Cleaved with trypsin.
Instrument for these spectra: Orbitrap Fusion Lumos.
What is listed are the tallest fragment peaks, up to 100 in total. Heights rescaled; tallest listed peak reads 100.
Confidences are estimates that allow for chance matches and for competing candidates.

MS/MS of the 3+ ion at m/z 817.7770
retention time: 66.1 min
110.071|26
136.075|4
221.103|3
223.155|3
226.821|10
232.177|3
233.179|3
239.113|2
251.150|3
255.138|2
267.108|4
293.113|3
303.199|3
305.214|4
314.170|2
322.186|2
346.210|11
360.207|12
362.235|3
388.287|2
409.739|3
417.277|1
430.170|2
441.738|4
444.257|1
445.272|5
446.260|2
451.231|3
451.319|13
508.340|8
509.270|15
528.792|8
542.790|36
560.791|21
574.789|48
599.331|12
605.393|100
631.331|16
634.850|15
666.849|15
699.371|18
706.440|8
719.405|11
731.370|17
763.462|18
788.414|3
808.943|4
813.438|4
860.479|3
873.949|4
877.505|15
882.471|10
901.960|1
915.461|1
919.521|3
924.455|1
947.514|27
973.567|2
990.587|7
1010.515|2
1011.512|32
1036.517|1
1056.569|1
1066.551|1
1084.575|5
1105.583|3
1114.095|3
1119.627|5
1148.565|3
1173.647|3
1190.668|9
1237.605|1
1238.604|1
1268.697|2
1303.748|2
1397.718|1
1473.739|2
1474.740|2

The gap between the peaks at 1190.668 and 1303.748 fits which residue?
gap=113.080; residue=leucine or isoleucine (L/I); residue mass=113.084

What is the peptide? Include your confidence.
(+304.21)-GM(+15.99)PLYEHIAELNGTPGK(+304.21)
Confidence in the match: 99%

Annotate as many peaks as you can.
immonium H 110.07 | immonium Y 136.08 | internal HI-28 223.16 | internal EH-28 239.11 | internal HI 251.15 | internal EH 267.11 | internal YE 293.11 | y3(2+) 303.20 | cleaved tag 305.21 | internal IAE 314.17 | internal HIA 322.19 | b1 362.24 | internal YEH 430.17 | b2-64 445.27 | internal EHIA 451.23 | y1 451.32 | y2 508.34 | b2 509.27 | b7(2+) 574.79 | y3 605.39 | b8(2+) 631.33 | b9(2+) 666.85 | y4 706.44 | b4 719.41 | b10(2+) 731.37 | y5 763.46 | y6-17 860.48 | y6 877.51 | b5 882.47 | b14-17(2+) 915.46 | b6-64 947.51 | y7-17 973.57 | y7 990.59 | b6 1011.51 | b7-64 1084.58 | y8 1119.63 | b7 1148.57 | y9-17 1173.65 | y9 1190.67 | b9-64 1268.70 | y10 1303.75

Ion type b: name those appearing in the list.
b1, b2, b4, b5, b6, b7, b8, b9 and b10.

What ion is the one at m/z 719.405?
m/z 719.405 represents b4, namely the first 4 residues (GMPL), charge 1+.